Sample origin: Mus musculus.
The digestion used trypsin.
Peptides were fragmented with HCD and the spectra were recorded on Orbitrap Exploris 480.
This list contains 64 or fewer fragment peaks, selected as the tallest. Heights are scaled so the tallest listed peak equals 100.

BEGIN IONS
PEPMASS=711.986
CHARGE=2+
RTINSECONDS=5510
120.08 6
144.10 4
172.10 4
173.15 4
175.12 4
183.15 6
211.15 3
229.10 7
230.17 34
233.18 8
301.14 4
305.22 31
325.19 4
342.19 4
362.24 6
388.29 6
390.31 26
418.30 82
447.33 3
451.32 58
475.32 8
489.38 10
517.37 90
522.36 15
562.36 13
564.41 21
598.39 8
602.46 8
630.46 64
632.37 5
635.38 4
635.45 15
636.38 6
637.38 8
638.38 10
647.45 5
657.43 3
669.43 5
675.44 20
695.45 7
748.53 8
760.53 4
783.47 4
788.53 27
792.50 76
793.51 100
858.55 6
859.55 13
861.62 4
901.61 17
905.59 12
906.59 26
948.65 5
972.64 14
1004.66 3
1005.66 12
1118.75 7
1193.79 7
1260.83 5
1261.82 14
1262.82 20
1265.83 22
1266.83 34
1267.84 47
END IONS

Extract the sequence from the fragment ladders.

The precursor m/z of 711.986 at charge 2+ translates to a neutral mass of 1421.957 Da.

y series, C-terminal residue first, counted from water plus a proton (19.018):
y1 451.32: +432.30 = K(+304.21)
y2 522.36: +71.04 = A
y3 635.45: +113.09 = L/I
y4 748.53: +113.08 = L/I
y5 861.62: +113.09 = L/I
y6 948.65: +87.03 = S
From the last y ion to the intact peptide (MH+): 474.31 = a gap that may be A + V, or G + L/I, after taking off the terminal +304.21 (this step gives no order)

Here is the b series, read from the N-terminus and starting from a proton (1.007):
b1 362.24: +361.23 = G with the terminal +304.21
b2 475.32: +113.08 = L/I
b3 562.36: +87.04 = S
b4 675.44: +113.08 = L/I
b5 788.53: +113.09 = L/I
b6 901.61: +113.08 = L/I
b7 972.64: +71.03 = A
What is left from the last b ion to MH+ less water: 432.31 = K(+304.21)

With a calculated mass of 1421.947 Da, [+304.2071]-GLSLLLAK[+304.2071] is the matched peptide. The steps do not tell L from I, so the letters chosen there are not shown by the ladders.

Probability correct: 99%
Peaks accounted for: {"451.32": "y_1", "305.22": "whole tag", "788.53": "b_5", "675.44": "b_4", "901.61": "b_6", "522.36": "y_2", "635.45": "y_3", "972.64": "b_7", "562.36": "b_3", "748.53": "y_4", "475.32": "b_2", "362.24": "b_1", "948.65": "y_6", "647.45": "a_4", "760.53": "a_5", "861.62": "y_5", "447.33": "a_2", "657.43": "b_4-H2O"}